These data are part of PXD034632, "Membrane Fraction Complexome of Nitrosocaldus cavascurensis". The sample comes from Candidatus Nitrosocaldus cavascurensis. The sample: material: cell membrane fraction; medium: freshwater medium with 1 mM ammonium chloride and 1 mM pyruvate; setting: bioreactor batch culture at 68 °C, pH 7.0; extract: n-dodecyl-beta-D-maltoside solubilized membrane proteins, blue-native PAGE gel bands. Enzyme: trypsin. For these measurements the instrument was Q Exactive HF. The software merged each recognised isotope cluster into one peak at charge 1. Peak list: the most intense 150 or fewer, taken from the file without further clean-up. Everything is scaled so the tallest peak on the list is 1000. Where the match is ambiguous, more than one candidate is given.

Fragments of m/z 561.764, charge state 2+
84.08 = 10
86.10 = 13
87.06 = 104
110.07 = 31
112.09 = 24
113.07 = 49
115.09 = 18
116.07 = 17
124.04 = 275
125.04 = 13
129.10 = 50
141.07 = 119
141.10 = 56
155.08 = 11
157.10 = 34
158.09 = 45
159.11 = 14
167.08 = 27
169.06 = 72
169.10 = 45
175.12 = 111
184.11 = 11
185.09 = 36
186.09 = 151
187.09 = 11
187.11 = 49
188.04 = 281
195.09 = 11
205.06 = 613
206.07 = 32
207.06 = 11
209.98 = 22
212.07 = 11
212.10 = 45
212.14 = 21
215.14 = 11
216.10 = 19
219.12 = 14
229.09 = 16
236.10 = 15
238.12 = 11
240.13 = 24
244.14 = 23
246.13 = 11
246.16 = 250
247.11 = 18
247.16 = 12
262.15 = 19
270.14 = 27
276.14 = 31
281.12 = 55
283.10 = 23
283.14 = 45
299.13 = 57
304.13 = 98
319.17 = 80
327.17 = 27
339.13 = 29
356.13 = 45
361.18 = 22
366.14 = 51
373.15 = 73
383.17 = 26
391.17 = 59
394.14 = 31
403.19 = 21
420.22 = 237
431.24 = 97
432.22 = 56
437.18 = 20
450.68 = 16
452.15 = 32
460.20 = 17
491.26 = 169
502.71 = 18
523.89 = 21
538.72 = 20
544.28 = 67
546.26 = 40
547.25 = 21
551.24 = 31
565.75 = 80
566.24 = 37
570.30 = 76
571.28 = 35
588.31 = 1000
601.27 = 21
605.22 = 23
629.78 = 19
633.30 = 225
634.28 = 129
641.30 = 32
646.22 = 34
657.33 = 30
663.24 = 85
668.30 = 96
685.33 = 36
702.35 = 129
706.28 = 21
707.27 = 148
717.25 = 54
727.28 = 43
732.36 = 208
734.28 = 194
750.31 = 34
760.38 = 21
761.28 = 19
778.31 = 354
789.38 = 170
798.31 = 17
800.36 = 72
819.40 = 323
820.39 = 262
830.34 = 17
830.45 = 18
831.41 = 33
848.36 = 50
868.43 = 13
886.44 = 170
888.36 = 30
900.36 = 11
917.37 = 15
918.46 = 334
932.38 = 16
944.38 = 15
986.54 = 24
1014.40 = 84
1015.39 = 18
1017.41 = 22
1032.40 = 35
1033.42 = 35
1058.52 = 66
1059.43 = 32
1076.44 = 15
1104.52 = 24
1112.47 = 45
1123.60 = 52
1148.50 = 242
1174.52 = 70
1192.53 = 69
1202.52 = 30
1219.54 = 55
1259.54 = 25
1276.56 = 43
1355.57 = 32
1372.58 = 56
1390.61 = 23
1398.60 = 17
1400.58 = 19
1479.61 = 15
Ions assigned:
m/z 205.06: b2
m/z 918.46: y9
m/z 819.40: y8
m/z 246.16: y2
m/z 633.30: y6
m/z 732.36: y7
m/z 141.07: b2-CH4SO
m/z 175.12: y1
m/z 87.06: imm(N)
m/z 304.13: b3
m/z 431.24: y4
m/z 373.15: b4-H2O
m/z 391.17: b4
m/z 158.09: y1-NH3
m/z 546.26: y5
m/z 206.07: b2 iso1
m/z 276.14: a3
m/z 327.17: b4-CH4SO
m/z 240.13: b3-CH4SO
m/z 112.09: imm(R-NH3)
m/z 247.16: y2 iso1
Leading candidate: GM(+15.99)VSVSDANAR (prob. 99%)
Modified residues: oxidation on M2; Theoretical neutral mass: 1121.5135 Da; Matched intensity: 27%; Backbone bonds with an ion: 8 of 10; Neutral mass: 1121.513 Da; Stretches of unproven order: G1-M2, A8-N9